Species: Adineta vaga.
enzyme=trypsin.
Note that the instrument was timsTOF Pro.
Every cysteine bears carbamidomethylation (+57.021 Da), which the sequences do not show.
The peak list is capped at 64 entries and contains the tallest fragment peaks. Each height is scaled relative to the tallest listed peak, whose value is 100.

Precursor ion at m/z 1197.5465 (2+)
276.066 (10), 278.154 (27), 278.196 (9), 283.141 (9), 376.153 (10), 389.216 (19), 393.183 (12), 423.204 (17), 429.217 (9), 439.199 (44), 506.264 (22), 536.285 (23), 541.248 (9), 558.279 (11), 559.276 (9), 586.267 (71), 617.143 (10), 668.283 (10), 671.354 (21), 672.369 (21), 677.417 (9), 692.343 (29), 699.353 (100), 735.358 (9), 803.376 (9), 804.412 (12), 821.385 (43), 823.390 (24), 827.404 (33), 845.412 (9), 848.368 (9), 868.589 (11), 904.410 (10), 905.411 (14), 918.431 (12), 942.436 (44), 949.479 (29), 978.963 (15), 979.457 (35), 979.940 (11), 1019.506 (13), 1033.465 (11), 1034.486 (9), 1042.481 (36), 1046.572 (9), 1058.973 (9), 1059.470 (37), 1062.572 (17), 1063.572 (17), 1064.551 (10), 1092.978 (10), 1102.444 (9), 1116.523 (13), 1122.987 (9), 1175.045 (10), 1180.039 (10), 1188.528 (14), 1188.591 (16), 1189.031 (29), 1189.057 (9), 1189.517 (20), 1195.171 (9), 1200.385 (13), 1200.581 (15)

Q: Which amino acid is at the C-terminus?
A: K (lysine).

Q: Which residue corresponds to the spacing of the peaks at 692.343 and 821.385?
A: A residue mass of 129.043, that of glutamate (E), matches the observed gap of 129.042.

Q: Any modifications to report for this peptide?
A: No, nothing to report.

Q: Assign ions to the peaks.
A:
- internal DC, 276.066
- y(2), 278.154
- a(2), 283.141
- y(3)-NH3, 376.153
- internal QFI, 389.216
- y(3), 393.183
- internal FQF, 423.204
- b(3), 439.199
- y(4), 506.264
- internal FQFI, 536.285
- b(4), 586.267
- a(5), 671.354
- y(5), 692.343
- b(5), 699.353
- y(6)-H2O, 803.376
- y(6), 821.385
- b(6), 827.404
- y(13)++, 848.368
- b(7), 942.436
- y(7), 949.479
- y(16)-H2O++, 1033.465
- y(16)++, 1042.481
- b(16)++, 1058.973
- y(8), 1062.572
- y(8) isotope, 1063.572
- precursor-H2O++, 1188.528
- precursor-NH3++, 1189.031

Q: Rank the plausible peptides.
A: YFQFIQDCDDLKEWLDMK - near certain